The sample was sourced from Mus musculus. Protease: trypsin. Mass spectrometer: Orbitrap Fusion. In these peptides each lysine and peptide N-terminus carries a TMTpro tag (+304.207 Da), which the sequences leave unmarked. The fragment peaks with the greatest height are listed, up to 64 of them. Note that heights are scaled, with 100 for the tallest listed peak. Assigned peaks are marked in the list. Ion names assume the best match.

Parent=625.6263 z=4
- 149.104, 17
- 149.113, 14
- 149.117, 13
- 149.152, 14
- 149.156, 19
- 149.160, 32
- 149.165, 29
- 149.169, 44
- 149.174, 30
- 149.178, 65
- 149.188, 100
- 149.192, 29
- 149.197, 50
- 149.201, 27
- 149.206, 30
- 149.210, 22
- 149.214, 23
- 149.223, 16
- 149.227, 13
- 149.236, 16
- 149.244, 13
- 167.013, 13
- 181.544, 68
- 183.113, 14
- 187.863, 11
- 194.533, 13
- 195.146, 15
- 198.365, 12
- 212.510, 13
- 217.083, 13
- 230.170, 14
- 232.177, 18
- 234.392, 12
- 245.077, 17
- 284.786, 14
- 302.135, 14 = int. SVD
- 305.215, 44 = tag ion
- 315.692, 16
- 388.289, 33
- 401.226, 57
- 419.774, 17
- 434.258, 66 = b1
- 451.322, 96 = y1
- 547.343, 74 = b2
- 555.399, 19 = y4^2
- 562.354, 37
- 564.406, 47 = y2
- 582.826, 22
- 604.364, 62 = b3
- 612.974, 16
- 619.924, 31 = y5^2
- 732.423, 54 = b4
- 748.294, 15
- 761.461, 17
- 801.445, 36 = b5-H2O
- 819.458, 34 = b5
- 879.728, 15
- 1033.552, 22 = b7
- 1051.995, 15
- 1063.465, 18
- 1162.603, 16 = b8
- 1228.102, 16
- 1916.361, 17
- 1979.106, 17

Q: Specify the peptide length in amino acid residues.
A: 14 residues.

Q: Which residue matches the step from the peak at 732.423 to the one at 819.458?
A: It works out to 87.035, which fits serine (S) (residue mass 87.032).

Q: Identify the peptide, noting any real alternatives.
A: EIGQSVDEVEKLIK
Estimated confidence: secure
Could also be: none close

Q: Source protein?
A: Spectrin beta chain, non-erythrocytic 1 (Sptbn1, Q62261), residues 2044 to 2057.

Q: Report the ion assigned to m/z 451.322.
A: It is y1 at m/z 451.322: the last residue (K), charge 1+.

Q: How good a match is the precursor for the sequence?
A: Calc. m/z 625.6267, error -0.7 ppm.